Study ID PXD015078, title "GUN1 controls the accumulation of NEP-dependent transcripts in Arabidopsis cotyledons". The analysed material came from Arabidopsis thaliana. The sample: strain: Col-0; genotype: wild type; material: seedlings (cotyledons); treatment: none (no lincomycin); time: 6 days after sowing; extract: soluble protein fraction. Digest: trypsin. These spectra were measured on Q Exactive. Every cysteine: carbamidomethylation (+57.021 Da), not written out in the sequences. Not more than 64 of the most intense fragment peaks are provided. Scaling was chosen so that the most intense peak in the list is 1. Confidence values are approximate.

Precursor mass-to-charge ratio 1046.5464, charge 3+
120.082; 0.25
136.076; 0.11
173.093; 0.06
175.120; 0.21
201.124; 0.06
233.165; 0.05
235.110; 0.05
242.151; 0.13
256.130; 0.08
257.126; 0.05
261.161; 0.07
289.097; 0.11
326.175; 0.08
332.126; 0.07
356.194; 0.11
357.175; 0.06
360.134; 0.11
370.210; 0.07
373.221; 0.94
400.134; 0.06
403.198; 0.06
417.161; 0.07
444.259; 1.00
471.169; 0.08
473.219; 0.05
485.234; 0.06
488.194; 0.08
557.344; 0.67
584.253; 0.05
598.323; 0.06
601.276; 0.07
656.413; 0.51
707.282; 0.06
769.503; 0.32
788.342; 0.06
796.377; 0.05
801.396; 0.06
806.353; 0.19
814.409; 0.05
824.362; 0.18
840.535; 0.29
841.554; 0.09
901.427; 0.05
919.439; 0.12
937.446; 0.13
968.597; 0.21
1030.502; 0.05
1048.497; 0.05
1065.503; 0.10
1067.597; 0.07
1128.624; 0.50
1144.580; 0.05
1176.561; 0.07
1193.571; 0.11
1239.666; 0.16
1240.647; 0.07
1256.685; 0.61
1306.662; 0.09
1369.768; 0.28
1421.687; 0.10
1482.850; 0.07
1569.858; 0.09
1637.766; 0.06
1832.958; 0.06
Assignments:
175.120: y1 +R
373.221: y3 +PT
444.259: y4 +A
557.344: y5 +L
656.413: y6 +V
769.503: y7 +L
840.535: y8 +A
968.597: y9 +Q
1128.624: y10 +C
1256.685: y11 +Q
1369.768: y12 +I
1482.850: y13 +L
173.093: b2 +TA
824.362: b8
937.446: b9 +L
1065.503: b10 +Q
1193.571: b11 +Q
1306.662: b12 +L
1421.687: b13 +D
356.194: y3-NH3
1239.666: y11-NH3
256.130: b3-H2O
403.198: b4-H2O
707.282: b7-H2O
806.353: b8-H2O
919.439: b9-H2O
1637.766: b15-H2O
201.124: internal-SL
235.110: internal-FS
242.151: internal-LQ
257.126: internal-QQ
289.097: internal-QC
360.134: internal-CQA
370.210: internal-LQQ
473.219: internal-CQAL
488.194: internal-QCQA
120.082: immonium F
Top hit: TATFCSGVLQQLDFSLIQCQALVLAPTR, 0.50; or TATFCSGVLQQLDYALLQCQALVLAPTR, 0.50
More than one sequence is compatible with the scan.
Precursor neutral mass: 3136.617 Da